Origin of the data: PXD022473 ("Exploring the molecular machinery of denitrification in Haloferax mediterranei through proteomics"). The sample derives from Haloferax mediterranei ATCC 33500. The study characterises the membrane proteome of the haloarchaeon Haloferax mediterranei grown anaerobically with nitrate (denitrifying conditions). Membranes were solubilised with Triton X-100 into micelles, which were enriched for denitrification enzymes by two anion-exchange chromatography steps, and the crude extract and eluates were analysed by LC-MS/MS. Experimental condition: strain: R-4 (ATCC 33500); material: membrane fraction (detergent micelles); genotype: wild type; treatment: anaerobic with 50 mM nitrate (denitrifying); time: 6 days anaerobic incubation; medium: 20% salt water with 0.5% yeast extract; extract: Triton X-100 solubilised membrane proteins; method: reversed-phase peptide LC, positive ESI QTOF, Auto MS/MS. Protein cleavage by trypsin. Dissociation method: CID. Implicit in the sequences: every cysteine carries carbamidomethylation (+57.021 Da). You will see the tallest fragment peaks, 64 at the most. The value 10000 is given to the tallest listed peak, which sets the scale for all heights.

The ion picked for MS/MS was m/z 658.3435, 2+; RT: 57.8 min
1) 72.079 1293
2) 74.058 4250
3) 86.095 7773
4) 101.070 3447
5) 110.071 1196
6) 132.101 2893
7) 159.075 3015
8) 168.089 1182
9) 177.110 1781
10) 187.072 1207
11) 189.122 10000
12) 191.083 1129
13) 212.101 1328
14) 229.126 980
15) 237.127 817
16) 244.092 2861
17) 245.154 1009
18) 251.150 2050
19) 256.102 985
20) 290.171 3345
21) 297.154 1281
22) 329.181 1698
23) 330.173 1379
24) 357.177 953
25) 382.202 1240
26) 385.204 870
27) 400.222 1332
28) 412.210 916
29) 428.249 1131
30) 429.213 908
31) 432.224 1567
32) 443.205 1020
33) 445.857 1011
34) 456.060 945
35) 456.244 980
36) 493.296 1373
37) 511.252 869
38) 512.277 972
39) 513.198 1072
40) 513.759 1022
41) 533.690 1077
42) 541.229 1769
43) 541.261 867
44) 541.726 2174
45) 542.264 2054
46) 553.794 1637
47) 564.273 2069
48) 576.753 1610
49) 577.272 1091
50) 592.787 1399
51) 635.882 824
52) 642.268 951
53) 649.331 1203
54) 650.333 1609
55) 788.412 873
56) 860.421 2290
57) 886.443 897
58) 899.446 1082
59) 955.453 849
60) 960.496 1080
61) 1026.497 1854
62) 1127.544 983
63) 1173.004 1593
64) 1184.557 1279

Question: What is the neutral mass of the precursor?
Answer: 1314.672 Da [(m/z − 1.00728) × 2].

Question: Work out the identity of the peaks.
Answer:
| m/z | ion |
|---|---|
| 189.122 | y2 |
| 86.095 | immonium L/I |
| 101.070 | a2 |
| 290.171 | y3 |
| 159.075 | TG internal |
| 132.101 | y1 |
| 244.092 | b3 |
| 860.421 | y9 |
| 564.273 | b12++ |
| 1026.497 | b11 |
| 329.181 | a4 |
| 592.787 | b13++ |
| 400.222 | y5-H2O |
| 72.079 | immonium V |
| 1184.557 | b13 |
| 187.072 | AD internal |
| 649.331 | p-H2O++ |
| 110.071 | immonium H |
| 428.249 | a5 |
| 513.759 | b11++ |
| 443.205 | YHAA internal |
| 1127.544 | b12 |
| 456.244 | b5 |
| 357.177 | b4 |
| 955.453 | b10 |

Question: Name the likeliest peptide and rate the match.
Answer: GADIVYHAAGATGL
Conf.: 90%
Competing matches: none

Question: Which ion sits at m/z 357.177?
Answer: You are looking at b4 at m/z 357.177, which corresponds to the first 4 residues (GADI), charge 1+.